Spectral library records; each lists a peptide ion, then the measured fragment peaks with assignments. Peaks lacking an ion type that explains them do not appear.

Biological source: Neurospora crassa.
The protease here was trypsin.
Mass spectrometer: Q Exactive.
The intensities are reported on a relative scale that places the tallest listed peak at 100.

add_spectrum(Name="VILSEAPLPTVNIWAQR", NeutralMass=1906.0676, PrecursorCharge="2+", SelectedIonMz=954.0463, x=[141.1020, 169.0970, 171.1130, 173.1280, 175.1190, 183.1130, 183.1490, 185.1650, 199.0720, 199.1070, 199.1800, 201.0860, 201.1230, 211.1440, 213.1600, 217.0820, 227.1750, 270.1100, 288.1190, 298.1410, 312.1550, 326.2440, 330.1660, 374.2150, 401.2020, 411.2250, 412.2200, 525.3060, 542.7980, 560.2950, 673.3810, 787.4180, 886.4930, 987.5370, 1084.5880, 1197.6720, 1294.7250, 1365.7640, 1494.8170, 1581.8370], I=[5, 6, 6, 6, 14, 7, 12, 44, 4, 4, 6, 7, 15, 9, 54, 11, 6, 6, 31, 6, 14, 11, 8, 8, 21, 7, 7, 8, 9, 14, 6, 13, 9, 6, 65, 6, 100, 16, 4, 5], assignment=["int(AP-CO)", "int(AP)", "int(PT-CO)", "int(LS-CO)", "y1", "int(LS-H2O)", "int(PL-CO)", "a2", "int(SE-H2O)", "int(PT)", "int(IL-CO)", "int(EA)", "int(LS)", "int(PL)", "b2", "int(SE)", "int(IL)", "int(SEA-H2O)", "int(SEA)", "int(EAP)", "int(LSE-H2O)", "b3", "int(LSE)", "y3", "int(LSEA)", "int(EAPL)", "int(PTVN)", "int(PTVNI)", "y9++", "y4", "y5", "y6", "y7", "y8", "y9", "y10", "y11", "y12", "y13", "y14"])
Chance of being right: 0.99

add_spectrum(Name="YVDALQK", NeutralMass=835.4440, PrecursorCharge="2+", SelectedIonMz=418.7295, x=[101.0710, 129.1020, 130.0860, 136.0760, 147.1130, 159.0770, 187.0710, 235.1440, 242.1500, 257.1600, 258.1430, 263.1390, 275.1710, 286.1390, 300.1550, 388.2550, 459.2930, 557.2980, 574.3200, 673.3910], I=[6, 32, 10, 100, 12, 6, 6, 33, 4, 7, 12, 3, 7, 5, 6, 3, 4, 3, 12, 4], assignment=["imm Q", "y1-H2O", "y1-NH3", "imm Y", "y1", "int(DA-CO)", "int(DA)", "a2", "int(LQ)", "y2-H2O", "y2-NH3", "b2", "y2", "int(VDA)", "int(DAL)", "y3", "y4", "y5-NH3", "y5", "y6"])
Chance of being right: 0.99

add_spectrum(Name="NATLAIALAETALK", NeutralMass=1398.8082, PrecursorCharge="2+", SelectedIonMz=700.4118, x=[102.0550, 129.1020, 130.0860, 147.1130, 158.0920, 186.0870, 256.1650, 260.1970, 268.1660, 269.1240, 286.1770, 287.1340, 357.2130, 369.2510, 382.2080, 432.2780, 453.2420, 561.3240, 632.3610, 816.4860, 929.5700, 1000.6040], I=[15, 54, 14, 33, 47, 64, 19, 14, 28, 100, 18, 21, 16, 14, 44, 25, 15, 17, 23, 36, 25, 28], assignment=["imm E", "y1-H2O", "y1-NH3", "y1", "a2", "b2", "int(AIA)", "y2", "int(ATL-H2O)", "b3-H2O", "int(ATL)", "b3", "int(ATLA)", "int(LAIA)", "b4-H2O", "y4", "b5-H2O", "y5", "y6", "y8", "y9", "y10"])
Chance of being right: 0.99

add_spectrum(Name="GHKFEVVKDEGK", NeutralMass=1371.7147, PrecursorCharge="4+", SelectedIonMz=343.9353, x=[102.0550, 110.0720, 120.0810, 129.1020, 130.0860, 147.1130, 167.0930, 186.1240, 195.0880, 204.1340, 315.1660, 323.1810, 333.1750, 448.2010, 576.2990, 599.2940, 675.3660], I=[10, 59, 35, 100, 14, 14, 10, 7, 21, 15, 11, 4, 5, 11, 8, 3, 2], assignment=["imm E", "imm H", "imm F", "y1-H2O", "y1-NH3", "y1", "y3++", "y2-H2O", "b2", "y2", "y3-H2O", "b3", "y3", "y4", "y5", "b5", "y6"])
Chance of being right: 0.99

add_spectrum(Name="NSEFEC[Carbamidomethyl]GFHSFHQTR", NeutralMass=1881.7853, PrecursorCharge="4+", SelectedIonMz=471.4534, x=[102.0550, 110.0720, 120.0810, 133.0430, 158.0920, 174.0870, 175.1190, 185.0550, 225.0980, 271.1470, 276.1680, 404.2240, 447.7180, 456.7260, 541.2840, 558.7720, 638.7830, 688.3530, 694.3000, 694.8020, 775.3830, 912.4400], I=[20, 60, 100, 8, 7, 8, 32, 6, 6, 8, 8, 22, 10, 16, 18, 8, 9, 15, 6, 7, 34, 13], assignment=["imm E", "imm H", "imm F", "imm C(cam)", "y1-NH3", "a2", "y1", "b2-NH3", "int(HS)", "y4++", "y2", "y3", "y7-H2O++", "y7++", "y4", "y9++", "y10++", "y5", "y11-H2O++", "y11-NH3++", "y6", "y7"])
Chance of being right: 0.99